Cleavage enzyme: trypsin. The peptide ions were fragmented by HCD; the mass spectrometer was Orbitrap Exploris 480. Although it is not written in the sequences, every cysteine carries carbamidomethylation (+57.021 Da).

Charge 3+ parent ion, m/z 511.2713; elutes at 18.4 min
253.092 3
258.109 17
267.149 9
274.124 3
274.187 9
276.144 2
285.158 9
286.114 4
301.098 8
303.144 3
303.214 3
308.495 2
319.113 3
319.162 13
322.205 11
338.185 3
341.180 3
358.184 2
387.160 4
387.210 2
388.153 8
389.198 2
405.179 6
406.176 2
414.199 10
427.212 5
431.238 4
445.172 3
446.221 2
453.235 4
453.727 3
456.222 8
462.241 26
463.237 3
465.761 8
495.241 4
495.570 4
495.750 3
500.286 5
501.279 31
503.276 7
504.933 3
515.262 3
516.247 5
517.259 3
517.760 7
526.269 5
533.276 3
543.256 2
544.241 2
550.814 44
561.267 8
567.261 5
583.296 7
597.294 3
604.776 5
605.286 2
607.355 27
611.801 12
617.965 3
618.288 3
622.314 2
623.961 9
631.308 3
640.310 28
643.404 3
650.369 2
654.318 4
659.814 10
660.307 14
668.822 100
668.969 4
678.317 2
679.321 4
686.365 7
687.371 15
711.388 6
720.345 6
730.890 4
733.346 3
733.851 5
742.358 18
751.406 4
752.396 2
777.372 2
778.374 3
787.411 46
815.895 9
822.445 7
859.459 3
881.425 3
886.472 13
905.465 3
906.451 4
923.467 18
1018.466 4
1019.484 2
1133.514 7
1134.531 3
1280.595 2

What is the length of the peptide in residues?
15 residues in total.

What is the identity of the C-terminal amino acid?
Arginine, written R.

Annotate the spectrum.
{"b3-H2O": 301.098, "b3": 319.113, "y6^2": 322.205, "y9^2": 465.761, "y10^2": 501.279, "y11^2": 550.814, "y12^2": 607.355, "y6": 643.404, "y13^2": 687.371, "y14^2": 730.890}

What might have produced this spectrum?
ASCLVAATDAGALRR (high)
Likely also present: GVQEFFGGGNQPDRVHDGK (4+, m/z 511.75): b3 285.158, y3 319.162, b4 414.199, y4 456.222, b5 561.267, y6 711.388, y8 923.467